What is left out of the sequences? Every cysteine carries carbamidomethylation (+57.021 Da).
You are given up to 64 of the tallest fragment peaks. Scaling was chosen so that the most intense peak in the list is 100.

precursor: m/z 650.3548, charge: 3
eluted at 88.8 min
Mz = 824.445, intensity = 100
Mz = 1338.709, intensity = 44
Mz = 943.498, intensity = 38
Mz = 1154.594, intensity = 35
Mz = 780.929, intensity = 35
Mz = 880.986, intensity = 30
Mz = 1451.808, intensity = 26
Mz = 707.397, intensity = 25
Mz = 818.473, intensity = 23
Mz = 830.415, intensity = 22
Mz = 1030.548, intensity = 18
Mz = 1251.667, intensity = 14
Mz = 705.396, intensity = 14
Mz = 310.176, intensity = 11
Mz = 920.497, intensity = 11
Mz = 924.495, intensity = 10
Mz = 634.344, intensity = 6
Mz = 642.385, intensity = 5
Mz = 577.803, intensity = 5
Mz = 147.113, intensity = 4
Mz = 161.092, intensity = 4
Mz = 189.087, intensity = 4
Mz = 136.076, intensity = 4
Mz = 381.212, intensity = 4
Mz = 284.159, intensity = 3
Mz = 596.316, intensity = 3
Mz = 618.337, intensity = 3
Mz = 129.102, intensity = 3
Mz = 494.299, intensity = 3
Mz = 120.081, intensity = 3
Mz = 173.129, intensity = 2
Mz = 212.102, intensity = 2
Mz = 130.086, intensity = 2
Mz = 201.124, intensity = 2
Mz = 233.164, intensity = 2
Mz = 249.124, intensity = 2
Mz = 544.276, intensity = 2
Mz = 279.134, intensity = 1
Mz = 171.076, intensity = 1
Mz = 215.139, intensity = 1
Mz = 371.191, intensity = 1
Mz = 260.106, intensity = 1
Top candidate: TSLSFLNRPDLPNLAYK - firm
Modifications: none
Elemental formula: C89H141N23O26
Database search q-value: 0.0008
From protein: Palmitoyl-protein thioesterase ABHD10, mitochondrial (ABHD10, Q9NUJ1)
Location: 53-69
Taxon: Homo sapiens
Labelled peaks:
120.081 → immonium F
129.102 → y1-18
130.086 → y1-17
136.076 → immonium Y
147.113 → y1
161.092 → a2
171.076 → b2-18
173.129 → internal SL-28
189.087 → b2
201.124 → internal SL
212.102 → internal PN
284.159 → b3-18
310.176 → y2
371.191 → b4-18
381.212 → y3
494.299 → y4
705.396 → y6
707.397 → y12^2
780.929 → y13^2
818.473 → y7
824.445 → y14^2
880.986 → y15^2
924.495 → y16^2
1030.548 → y9

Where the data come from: Organism(s): Homo sapiens. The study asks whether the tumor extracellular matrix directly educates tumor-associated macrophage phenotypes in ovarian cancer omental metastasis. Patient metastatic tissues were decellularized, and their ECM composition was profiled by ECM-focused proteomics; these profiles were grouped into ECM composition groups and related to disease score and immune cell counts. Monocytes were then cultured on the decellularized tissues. The sample: clinical group: ovarian cancer metastasis; extract: ECM enrichment, urea solubilization, trypsin digest. The protease here was trypsin. MS instrument: Q Exactive.